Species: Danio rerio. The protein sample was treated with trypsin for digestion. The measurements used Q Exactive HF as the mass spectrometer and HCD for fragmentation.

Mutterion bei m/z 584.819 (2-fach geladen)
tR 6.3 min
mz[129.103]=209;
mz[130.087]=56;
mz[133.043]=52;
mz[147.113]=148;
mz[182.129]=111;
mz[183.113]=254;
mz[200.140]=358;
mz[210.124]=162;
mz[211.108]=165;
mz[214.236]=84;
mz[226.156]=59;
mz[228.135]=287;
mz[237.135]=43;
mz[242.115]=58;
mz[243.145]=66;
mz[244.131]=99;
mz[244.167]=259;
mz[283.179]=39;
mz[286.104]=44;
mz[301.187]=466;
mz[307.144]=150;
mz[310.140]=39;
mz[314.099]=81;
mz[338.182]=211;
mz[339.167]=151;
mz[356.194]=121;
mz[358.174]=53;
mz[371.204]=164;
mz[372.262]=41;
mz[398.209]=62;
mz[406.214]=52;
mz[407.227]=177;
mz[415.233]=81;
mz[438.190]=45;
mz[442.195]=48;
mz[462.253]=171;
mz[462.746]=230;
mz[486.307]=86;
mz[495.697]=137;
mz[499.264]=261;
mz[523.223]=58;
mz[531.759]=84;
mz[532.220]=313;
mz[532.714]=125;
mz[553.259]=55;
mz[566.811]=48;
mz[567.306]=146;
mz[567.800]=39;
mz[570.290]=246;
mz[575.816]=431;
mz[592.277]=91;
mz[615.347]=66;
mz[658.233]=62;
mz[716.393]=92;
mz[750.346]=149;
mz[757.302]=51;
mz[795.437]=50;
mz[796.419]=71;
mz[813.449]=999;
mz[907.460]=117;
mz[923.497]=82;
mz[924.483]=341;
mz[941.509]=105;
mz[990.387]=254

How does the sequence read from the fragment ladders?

A neutral mass of 1167.623 Da follows from the precursor at m/z 584.819 with charge 2+.

y ions: C-terminus first, starting mass water plus a proton (19.018):
y1 147.113: +128.095 = K
y2 244.167: +97.054 = P
y3 372.262: +128.095 = K
y4 486.307: +114.045 = N
y5 615.347: +129.040 = E
y6 716.393: +101.046 = T
y7 813.449: +97.056 = P
y8 941.509: +128.060 = Q
Going from the last y ion to the whole peptide (MH+): 227.12 = maybe A + R, or L/I + N, or Q + V; order not shown

b series, reading in from the N-terminus, initial value a proton (1.007):
b2 228.135: +227.128 = maybe A + R, or L/I + N, or Q + V; order not shown
b3 356.194: +128.059 = Q

That gives <gap 227.128>QPTENKPK; these steps do not settle the rest.

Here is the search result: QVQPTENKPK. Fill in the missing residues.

QV weighs 227.127, for the gap of 227.128.
Peptide mass: 1167.625 Da (calculated).

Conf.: firm
Peak labels:
129.103	y1-H2O
130.087	y1-NH3
147.113	y1
200.140	a2
210.124	b2-H2O
211.108	b2-NH3
226.156	y2-H2O
228.135	b2
243.145	internal NK
244.167	y2
338.182	b3-H2O
339.167	b3-NH3
356.194	b3
372.262	y3
407.227	y7++
442.195	internal PTEN
462.253	y8-H2O++
462.746	y8-NH3++
486.307	y4
570.290	internal PTENK
575.816	precursor-H2O++
615.347	y5
716.393	y6
795.437	y7-H2O
796.419	y7-NH3
813.449	y7
907.460	b8-H2O
923.497	y8-H2O
924.483	y8-NH3
941.509	y8